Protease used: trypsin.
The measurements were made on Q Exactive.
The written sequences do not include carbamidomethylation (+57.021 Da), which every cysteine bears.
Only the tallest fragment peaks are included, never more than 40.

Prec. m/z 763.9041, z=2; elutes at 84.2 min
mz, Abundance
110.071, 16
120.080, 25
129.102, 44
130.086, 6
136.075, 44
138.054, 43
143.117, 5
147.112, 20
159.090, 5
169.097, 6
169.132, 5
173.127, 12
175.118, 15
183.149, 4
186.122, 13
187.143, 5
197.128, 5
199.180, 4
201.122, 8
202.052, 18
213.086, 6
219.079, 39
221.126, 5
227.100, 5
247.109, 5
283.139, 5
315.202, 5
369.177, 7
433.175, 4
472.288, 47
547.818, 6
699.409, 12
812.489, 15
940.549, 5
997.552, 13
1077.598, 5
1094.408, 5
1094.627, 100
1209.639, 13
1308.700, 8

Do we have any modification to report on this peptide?
Yes, the peptide bears oxidation on M2.

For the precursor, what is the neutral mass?
By the relation M = (m/z − 1.00728) × 2, M is 1525.794 Da.

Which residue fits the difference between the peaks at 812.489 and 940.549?
With a residue mass of 128.059, glutamine (Q) matches the gap of 128.060.

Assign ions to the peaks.
175.118: y1+, 472.288: y4+, 699.409: y6+, 812.489: y7+, 940.549: y8+, 1094.627: y10+, 547.818: y10++, 1209.639: y11+, 219.079: b2+, 433.175: b4+, 1077.598: y10-NH3+, 369.177: b4-CH4SO+, 173.127: int. IS-CO, 201.122: int. IS, 213.086: int. DP, 247.109: int. M(ox)V, 283.139: int. PGQ

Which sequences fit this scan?
* AM(ox)VDPGQINIPISR	99%